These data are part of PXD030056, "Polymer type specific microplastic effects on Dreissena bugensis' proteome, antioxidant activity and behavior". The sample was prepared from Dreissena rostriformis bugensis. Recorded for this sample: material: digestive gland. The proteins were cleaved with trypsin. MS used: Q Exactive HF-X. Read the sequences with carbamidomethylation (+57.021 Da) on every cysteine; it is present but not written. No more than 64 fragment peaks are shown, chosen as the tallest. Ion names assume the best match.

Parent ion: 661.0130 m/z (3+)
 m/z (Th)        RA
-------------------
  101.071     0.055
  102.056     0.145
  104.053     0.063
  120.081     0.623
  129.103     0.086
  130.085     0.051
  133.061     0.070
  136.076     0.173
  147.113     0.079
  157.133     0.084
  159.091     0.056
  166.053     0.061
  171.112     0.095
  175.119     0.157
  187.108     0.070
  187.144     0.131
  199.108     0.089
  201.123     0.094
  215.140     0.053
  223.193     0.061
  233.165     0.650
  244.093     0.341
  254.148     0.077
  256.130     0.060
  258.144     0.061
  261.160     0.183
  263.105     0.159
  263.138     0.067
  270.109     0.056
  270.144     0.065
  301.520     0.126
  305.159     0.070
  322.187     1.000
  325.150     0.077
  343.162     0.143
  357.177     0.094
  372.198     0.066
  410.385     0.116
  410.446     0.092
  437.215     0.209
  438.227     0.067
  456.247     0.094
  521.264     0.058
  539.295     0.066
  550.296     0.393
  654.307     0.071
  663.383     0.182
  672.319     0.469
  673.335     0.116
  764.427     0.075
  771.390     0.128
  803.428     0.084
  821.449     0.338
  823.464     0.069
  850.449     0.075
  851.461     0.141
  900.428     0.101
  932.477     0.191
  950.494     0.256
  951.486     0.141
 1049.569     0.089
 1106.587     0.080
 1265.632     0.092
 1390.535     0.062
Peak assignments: 175.12 is y1 +R, 322.19 is y2 +F, 437.22 is y3 +D, 550.30 is y4 +L, 663.38 is y5 +I, 764.43 is y6 +T, 821.45 is y7 +G, 950.49 is y8 +E, 1049.57 is y9 +V, 1265.63 is y11 +TD, 261.16 is b2 +FI, 932.48 is b9, 305.16 is y2-NH3, 233.17 is a2, 171.11 is internal-PT-CO, 187.14 is internal-LT-CO, 199.11 is internal-PT, 201.12 is internal-SL, 215.14 is internal-LT, 256.13 is internal-PTG, 258.14 is internal-GSL, 263.11 is internal-DF, 343.16 is internal-PTGS, 456.25 is internal-PTGSL, 102.06 is imm. E, 120.08 is imm. F
Sequence: FIPTGSLTDVEGTILDFR
Match confidence: very strong
Modified residues: none; Error: -1.6 ppm; Backbone bonds with an ion: 11 of 17; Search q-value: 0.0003; From protein: Aldose 1-epimerase (DPMN_096336, A0A9D4R3K1); Observed mass: 1980.017 Da